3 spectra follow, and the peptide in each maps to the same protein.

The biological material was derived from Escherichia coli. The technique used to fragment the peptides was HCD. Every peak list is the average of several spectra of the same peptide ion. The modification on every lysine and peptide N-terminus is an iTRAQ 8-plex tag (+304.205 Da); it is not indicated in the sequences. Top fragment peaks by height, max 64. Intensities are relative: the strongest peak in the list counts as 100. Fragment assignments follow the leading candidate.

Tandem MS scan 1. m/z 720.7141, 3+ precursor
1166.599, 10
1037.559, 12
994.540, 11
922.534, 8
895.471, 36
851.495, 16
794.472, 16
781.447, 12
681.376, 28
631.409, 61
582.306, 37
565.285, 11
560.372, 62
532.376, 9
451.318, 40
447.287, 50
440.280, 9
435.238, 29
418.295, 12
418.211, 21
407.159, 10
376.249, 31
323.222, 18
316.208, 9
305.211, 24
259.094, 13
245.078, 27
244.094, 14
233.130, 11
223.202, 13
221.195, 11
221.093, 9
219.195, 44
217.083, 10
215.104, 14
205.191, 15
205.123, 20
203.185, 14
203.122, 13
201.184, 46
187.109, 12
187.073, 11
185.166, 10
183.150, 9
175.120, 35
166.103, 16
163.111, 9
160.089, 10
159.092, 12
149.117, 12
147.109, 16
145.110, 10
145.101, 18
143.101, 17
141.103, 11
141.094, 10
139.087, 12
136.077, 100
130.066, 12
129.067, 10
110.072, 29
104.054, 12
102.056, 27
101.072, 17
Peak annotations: 175.120: y1 +R, 435.238: y3 +PY, 582.306: y4 +F, 681.376: y5 +V, 895.471: y7 +DV, 994.540: y8 +V, 376.249: b1 +A, 447.287: b2 +A, 560.372: b3 +I, 631.409: b4 +A, 794.472: b5 +Y, 851.495: b6 +G, 922.534: b7 +A, 1037.559: b8 +D, 1166.599: b9 +E, 418.211: y3-NH3, 565.285: y4-NH3, 532.376: a3, 101.072: int GA-CO, 129.067: int GA, 187.073: int AD, 187.109: int VD-CO, 215.104: int VD, 217.083: int DE-CO, 221.093: int YG, 244.094: int GAD, 245.078: int DE, 407.159: int YGAD, 102.056: imm(E), 136.077: imm(Y), 305.211: tag ion
Peptide matches:
* AAIAYGADEVDVVFPYR (high, 99%)

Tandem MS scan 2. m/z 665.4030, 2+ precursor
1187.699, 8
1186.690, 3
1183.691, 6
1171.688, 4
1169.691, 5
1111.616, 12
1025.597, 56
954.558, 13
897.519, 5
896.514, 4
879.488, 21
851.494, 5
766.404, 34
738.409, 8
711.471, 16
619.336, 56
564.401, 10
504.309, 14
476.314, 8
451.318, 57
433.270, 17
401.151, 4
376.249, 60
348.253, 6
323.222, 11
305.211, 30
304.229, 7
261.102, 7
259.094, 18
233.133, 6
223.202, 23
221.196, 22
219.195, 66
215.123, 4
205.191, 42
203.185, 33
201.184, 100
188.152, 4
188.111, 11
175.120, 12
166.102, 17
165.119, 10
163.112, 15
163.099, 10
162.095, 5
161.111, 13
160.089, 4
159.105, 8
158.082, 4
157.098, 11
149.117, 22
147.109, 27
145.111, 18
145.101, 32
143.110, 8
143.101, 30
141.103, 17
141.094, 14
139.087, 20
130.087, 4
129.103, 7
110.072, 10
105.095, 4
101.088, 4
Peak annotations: 451.318: y1 +K, 564.401: y2 +I, 711.471: y3 +F, 954.558: y6 +GAD, 376.249: b1 +A, 433.270: b2 +G, 504.309: b3 +A, 619.336: b4 +D, 766.404: b5 +F, 879.488: b6 +I, 348.253: a1, 476.314: a3, 738.409: a5, 851.494: a6, 305.211: tag ion
Peptide matches:
* AGADFIK (high, 99%)

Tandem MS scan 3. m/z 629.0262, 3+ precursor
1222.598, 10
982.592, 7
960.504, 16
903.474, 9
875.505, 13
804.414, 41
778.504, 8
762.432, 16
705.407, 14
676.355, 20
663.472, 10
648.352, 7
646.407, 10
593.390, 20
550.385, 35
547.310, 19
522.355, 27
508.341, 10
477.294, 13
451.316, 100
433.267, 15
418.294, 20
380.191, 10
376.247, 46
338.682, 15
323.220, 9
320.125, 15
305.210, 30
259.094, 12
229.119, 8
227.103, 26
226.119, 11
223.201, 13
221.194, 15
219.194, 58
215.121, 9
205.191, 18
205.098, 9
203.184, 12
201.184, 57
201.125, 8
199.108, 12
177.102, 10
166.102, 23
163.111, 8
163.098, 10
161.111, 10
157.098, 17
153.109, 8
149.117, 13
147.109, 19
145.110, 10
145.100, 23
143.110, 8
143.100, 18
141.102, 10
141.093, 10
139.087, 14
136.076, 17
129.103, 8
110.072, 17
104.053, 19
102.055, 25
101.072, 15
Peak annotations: 451.316: y1 +K, 550.385: y2 +V, 663.472: y3 +L, 778.504: y4 +D, 982.592: y6 +GF, 376.247: b1 +A, 433.267: b2 +G, 547.310: b3 +N, 676.355: b4 +E, 804.414: b5 +Q, 903.474: b6 +V, 960.504: b7 +G, 1222.598: b9 +FD, 648.352: a4, 320.125: int GFD, 101.072: imm(Q), 102.055: imm(E), 305.210: tag ion
Peptide matches:
* AGNEQVGFDLVK (high, 99%)

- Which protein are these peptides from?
  Deoxyribose-phosphate aldolase (deoC, P0A6L0).

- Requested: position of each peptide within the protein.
  AAIAYGADEVDVVFPYR (92-108), AGNEQVGFDLVK (112-123), AGADFIK (161-167).

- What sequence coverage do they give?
  Covered: 36 of 259 residues = 14%.